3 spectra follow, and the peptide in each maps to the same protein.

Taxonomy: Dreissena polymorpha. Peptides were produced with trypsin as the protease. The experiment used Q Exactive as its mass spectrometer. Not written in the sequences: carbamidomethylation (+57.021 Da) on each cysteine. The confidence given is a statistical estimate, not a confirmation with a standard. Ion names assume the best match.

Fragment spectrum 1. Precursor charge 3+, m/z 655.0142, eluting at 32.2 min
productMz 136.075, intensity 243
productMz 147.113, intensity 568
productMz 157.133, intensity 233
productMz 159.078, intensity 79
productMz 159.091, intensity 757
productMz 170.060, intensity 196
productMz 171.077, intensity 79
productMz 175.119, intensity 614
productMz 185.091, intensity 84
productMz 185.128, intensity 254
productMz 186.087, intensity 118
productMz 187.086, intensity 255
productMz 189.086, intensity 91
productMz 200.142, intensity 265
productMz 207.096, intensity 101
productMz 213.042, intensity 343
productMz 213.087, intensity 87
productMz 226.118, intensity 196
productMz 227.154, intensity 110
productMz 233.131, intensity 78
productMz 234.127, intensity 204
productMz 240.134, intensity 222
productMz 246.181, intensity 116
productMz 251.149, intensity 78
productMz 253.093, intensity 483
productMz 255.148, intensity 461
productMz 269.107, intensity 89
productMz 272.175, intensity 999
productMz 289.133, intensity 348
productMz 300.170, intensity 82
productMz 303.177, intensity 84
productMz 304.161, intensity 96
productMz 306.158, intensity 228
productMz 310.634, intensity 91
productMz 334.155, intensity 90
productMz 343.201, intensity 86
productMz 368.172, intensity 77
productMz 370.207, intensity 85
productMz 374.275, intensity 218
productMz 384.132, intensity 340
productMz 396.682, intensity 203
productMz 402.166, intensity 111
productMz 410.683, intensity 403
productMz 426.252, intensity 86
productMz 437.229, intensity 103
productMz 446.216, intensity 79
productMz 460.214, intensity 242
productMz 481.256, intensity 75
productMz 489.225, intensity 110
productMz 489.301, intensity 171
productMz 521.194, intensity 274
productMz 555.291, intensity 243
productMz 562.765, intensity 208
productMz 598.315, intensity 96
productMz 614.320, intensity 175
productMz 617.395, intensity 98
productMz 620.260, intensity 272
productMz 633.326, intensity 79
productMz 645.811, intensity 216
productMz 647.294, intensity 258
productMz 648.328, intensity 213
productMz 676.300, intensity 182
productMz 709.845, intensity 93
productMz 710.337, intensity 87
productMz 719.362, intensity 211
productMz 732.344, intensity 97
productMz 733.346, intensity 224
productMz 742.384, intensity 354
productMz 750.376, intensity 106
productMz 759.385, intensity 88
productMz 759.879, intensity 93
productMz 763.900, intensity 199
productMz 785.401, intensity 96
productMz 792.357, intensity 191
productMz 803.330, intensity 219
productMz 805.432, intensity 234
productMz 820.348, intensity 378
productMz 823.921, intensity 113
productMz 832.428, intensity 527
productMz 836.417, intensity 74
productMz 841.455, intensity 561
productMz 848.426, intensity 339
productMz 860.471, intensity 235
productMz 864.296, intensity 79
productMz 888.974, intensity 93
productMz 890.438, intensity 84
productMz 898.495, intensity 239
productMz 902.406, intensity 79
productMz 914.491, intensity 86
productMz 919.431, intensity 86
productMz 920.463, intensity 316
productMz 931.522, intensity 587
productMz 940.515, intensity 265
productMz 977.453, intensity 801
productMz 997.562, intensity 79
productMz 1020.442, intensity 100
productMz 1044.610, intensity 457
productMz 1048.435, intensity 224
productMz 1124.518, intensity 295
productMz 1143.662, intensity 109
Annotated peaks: 272.175: a2 | 159.091: W immonium | 931.522: y8 | 147.113: y1 | 832.428: y14^2 | 1044.610: y9 | 410.683: b6^2 | 820.348: b6 | 384.132: internal HDM | 521.194: internal HDMH | 555.291: y14^3 | 460.214: b7^2 | 860.471: y7 | 374.275: y3 | 763.900: y13^2 | 792.357: a6 | 489.301: y4 | 246.181: y2 | 823.921: y14-NH3^2 | 1143.662: y10 | 437.229: b3 | 617.395: y5 | 888.974: y15^2 | 914.491: y8-NH3 | 919.431: b7 | 300.170: b2 | 368.172: internal MHV | 481.256: internal MHVI
Ranking: {"WIHDMHVIANEKDKVK": "99%"}

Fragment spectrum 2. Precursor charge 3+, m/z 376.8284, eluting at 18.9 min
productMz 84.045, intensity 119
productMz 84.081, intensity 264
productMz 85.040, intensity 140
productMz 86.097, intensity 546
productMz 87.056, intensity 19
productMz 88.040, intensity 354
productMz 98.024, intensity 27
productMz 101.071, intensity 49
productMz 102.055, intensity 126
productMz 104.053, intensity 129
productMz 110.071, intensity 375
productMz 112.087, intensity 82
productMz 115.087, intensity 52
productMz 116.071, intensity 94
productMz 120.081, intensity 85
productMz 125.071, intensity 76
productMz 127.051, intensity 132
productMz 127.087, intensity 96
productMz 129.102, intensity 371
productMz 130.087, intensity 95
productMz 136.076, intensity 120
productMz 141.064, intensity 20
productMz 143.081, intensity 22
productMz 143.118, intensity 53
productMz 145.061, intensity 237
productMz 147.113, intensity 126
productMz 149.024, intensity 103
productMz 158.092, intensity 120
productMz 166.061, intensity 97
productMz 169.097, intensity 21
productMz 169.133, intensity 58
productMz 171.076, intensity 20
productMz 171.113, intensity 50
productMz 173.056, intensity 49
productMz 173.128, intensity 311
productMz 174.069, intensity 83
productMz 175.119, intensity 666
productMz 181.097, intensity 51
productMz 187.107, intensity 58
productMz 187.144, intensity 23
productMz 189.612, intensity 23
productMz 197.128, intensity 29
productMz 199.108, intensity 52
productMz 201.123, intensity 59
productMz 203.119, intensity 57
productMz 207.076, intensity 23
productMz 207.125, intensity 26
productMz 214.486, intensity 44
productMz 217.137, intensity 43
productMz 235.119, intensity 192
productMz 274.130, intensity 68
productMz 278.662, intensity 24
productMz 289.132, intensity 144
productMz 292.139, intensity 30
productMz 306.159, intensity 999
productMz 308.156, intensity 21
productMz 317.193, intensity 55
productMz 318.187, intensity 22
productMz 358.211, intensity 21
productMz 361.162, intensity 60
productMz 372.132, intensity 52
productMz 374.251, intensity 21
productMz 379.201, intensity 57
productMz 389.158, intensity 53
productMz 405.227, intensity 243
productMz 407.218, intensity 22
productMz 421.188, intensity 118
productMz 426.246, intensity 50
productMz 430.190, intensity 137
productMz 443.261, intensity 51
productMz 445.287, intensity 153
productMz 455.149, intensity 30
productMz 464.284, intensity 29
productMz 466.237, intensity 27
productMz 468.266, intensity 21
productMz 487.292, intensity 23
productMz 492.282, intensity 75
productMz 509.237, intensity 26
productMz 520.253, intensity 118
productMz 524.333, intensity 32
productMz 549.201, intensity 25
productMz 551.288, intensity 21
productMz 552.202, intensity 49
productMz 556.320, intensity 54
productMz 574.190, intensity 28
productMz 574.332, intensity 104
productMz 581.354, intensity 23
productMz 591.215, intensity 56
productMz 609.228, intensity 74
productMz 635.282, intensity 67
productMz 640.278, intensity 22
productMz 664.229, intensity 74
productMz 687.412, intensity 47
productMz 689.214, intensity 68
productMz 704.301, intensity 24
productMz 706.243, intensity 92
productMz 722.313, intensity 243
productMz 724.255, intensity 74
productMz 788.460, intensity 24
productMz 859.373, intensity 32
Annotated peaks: 306.159: y2 | 175.119: y1 | 110.071: H immonium | 88.040: a1 | 405.227: y3 | 722.313: y6 | 145.061: a2 | 235.119: internal PH | 289.132: y2-NH3 | 430.190: y7^2 | 104.053: M immonium | 158.092: y1-NH3 | 520.253: y4 | 421.188: y7-H2O^2 | 706.243: b7-H2O | 112.087: R-NH3 immonium | 609.228: b6 | 724.255: b7 | 635.282: y5 | 203.119: y3^2 | 591.215: b6-H2O | 389.158: b4-H2O | 552.202: internal PHSDD | 173.056: b2 | 859.373: y7 | 455.149: internal HSDD | 292.139: internal GPH | 207.125: internal PH-CO | 704.301: y6-H2O
Ranking: {"DGPHSDDVMR": "99%"}

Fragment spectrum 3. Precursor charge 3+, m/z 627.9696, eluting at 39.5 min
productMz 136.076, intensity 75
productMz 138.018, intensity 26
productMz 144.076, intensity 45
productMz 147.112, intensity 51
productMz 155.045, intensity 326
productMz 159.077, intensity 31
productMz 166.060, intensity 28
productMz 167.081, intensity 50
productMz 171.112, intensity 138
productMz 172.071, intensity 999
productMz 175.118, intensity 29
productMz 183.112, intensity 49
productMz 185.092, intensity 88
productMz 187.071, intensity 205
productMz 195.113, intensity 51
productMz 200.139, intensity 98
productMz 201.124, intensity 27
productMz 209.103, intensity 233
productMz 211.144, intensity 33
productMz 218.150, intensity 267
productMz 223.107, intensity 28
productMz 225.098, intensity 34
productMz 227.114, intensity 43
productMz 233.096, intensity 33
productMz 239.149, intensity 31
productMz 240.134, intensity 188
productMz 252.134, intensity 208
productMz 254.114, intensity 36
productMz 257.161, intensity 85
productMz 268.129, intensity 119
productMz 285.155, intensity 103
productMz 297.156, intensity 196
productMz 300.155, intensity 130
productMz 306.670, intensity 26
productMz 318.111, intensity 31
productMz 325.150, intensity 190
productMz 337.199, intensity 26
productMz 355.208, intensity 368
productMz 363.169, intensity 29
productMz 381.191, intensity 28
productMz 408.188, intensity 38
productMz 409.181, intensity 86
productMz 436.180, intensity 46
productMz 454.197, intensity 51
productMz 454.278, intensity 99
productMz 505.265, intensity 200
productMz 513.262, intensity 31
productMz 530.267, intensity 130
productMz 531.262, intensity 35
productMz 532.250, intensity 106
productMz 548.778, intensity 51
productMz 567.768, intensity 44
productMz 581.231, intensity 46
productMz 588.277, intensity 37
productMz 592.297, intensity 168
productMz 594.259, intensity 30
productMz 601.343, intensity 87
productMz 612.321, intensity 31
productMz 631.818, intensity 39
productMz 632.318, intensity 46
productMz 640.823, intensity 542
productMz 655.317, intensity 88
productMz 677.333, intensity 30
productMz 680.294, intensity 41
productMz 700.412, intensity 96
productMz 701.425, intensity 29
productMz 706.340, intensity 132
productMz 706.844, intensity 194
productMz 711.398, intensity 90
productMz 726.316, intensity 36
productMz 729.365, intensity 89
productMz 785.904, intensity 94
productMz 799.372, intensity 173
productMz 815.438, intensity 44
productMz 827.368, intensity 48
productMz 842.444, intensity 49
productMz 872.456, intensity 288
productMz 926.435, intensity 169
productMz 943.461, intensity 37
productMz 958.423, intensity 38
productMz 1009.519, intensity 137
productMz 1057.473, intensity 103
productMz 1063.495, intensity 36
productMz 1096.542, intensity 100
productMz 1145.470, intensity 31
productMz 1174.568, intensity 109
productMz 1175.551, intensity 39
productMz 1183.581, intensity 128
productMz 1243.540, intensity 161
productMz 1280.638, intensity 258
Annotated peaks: 172.071: b2 | 640.823: y12^2 | 355.208: y3 | 155.045: b2-NH3 | 872.456: y8 | 218.150: y2 | 1280.638: y12 | 209.103: internal HA | 187.071: internal GE | 505.265: y9^2 | 706.844: y13^2 iso1 | 325.150: b4-NH3 | 799.372: y15^2 | 592.297: y11^2 | 171.112: internal LG | 1009.519: y9 | 706.340: y13^2 | 300.155: internal LGE | 1183.581: y11 | 268.129: b3-NH3 | 285.155: b3 | 1096.542: y10 | 454.278: y4 | 200.139: y2-H2O | 700.412: y6 | 185.092: internal PS | 601.343: y5 | 409.181: internal PSSH | 257.161: a3 | 548.778: y10^2 | 147.112: y1 | 167.081: internal PS-H2O | 581.231: internal PSSHGD | 632.318: y12-H2O^2 iso1 | 144.076: a2 | 815.438: y7 | 631.818: y12-H2O^2 | 225.098: internal SH | 318.111: internal GEM | 159.077: internal GE-CO | 201.124: y2-NH3 | 337.199: y3-H2O
Ranking: {"GNLGEMPSSHGDVFVHAK": "99%"}

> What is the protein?
Dyp-type peroxidase C-terminal domain-containing protein (DPMN_065845, A0A9D4BSD4).

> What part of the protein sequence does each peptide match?
GNLGEMPSSHGDVFVHAK (165-182), WIHDMHVIANEKDKVK (257-272), DGPHSDDVMR (353-362).

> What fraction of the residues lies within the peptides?
The protein has 384 residues and they cover 44 of them (11%).